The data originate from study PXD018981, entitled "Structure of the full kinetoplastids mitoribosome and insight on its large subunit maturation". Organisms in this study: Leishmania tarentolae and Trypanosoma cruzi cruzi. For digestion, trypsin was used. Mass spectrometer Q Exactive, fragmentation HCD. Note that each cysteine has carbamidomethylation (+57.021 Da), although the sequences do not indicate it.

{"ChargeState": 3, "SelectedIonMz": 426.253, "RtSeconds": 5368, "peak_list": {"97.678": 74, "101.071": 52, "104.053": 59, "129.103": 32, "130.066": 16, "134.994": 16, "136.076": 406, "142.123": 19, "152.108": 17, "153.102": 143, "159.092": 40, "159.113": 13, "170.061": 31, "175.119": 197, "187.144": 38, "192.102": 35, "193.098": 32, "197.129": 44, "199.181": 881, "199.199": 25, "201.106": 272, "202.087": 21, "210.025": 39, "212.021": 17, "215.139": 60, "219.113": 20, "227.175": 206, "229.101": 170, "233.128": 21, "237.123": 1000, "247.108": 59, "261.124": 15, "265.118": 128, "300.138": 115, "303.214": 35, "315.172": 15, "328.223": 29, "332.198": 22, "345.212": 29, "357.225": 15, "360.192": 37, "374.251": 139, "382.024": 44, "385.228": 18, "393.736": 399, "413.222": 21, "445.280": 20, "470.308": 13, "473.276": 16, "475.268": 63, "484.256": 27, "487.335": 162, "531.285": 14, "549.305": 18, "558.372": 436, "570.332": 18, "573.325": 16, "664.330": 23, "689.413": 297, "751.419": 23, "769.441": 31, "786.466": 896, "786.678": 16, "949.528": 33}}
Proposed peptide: LLTYPMALAKR
Confidence: 99%
PTMs: none
Formula: C59H101N15O14S
Calculated mass: 1275.7373 Da
Share of listed intensity explained: 88%
Bonds covered: 9 of 10
From protein: Uncharacterized protein (LtaPh_1503300, A0A640KHI2)
Position in protein: 27-37
Species: Leishmania tarentolae
Neutral mass: 1275.737 Da
Identified fragments: 237.123 = TY-CO internal, 786.466 = y7, 199.181 = a2, 558.372 = y5, 136.076 = imm(Y), 393.736 = y7^2, 689.413 = y6, 201.106 = PM-CO internal, 227.175 = b2, 175.119 = y1, 229.101 = PM internal, 487.335 = y4, 374.251 = y3, 265.118 = TY internal, 300.138 = PMA internal, 475.268 = y8^2, 215.139 = LT internal, 104.053 = imm(M), 247.108 = TY-H2O internal, 197.129 = LT-H2O internal, 187.144 = LT-CO internal, 303.214 = y2, 949.528 = y8, 769.441 = y7-NH3, 345.212 = y6^2, 328.223 = b3, 484.256 = PMALA internal, 233.128 = YP-CO internal, 413.222 = PMAL internal, 570.332 = b5-H2O, 573.325 = y10-H2O^2, 473.276 = b4-H2O, 261.124 = YP internal, 357.225 = y3-NH3, 470.308 = y4-NH3